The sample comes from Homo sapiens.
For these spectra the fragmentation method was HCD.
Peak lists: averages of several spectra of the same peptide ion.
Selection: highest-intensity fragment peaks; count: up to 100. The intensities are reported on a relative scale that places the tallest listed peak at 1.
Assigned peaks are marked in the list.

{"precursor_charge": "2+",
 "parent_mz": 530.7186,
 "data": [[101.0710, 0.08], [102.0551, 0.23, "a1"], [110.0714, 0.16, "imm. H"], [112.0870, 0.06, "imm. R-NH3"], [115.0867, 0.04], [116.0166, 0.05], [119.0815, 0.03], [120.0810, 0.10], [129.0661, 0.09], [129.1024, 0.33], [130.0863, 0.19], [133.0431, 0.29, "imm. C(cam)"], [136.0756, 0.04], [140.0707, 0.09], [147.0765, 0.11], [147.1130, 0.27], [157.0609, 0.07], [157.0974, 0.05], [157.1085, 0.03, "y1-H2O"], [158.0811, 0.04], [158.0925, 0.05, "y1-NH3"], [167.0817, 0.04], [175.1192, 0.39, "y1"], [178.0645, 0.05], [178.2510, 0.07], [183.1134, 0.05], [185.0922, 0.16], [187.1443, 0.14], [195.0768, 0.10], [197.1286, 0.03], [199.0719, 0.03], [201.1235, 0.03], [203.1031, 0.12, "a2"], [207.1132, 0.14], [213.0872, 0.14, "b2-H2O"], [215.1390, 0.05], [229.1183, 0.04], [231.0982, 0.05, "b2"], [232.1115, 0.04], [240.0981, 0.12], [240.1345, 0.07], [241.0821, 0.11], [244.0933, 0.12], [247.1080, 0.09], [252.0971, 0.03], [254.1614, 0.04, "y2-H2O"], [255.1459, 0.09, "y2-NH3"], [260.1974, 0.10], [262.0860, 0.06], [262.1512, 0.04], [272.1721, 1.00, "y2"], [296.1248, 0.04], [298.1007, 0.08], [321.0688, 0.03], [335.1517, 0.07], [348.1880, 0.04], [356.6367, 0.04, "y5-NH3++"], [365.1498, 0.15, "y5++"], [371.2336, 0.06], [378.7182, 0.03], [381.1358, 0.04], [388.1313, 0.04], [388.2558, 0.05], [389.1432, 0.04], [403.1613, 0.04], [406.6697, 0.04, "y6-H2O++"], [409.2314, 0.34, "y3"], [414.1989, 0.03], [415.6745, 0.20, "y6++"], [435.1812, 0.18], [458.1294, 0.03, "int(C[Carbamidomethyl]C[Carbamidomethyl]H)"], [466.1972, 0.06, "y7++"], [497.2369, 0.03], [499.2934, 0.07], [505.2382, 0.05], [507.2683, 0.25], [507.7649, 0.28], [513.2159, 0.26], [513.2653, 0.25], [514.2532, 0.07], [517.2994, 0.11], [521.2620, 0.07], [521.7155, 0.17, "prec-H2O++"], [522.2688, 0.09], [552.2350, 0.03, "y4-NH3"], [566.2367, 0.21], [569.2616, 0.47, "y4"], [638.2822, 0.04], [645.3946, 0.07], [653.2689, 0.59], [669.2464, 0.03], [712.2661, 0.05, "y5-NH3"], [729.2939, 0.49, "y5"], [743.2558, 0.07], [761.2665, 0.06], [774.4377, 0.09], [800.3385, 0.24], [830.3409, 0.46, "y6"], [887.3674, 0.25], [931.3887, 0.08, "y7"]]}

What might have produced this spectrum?
ETTC[Carbamidomethyl]C[Carbamidomethyl]HPR 99%

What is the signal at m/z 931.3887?
m/z 931.3887 = y7; the last 7 residues (TTCCHPR), charge 1+.

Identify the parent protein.
Keratin-associated protein 4-7 (KRTAP4-7, Q9BYR0), residues 71 to 78; it is shared, with other genes numbering 1.

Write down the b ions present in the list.
b2.

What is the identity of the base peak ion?
m/z 272.1721 is identified as y2, representing the last 2 residues (PR), charge 1+.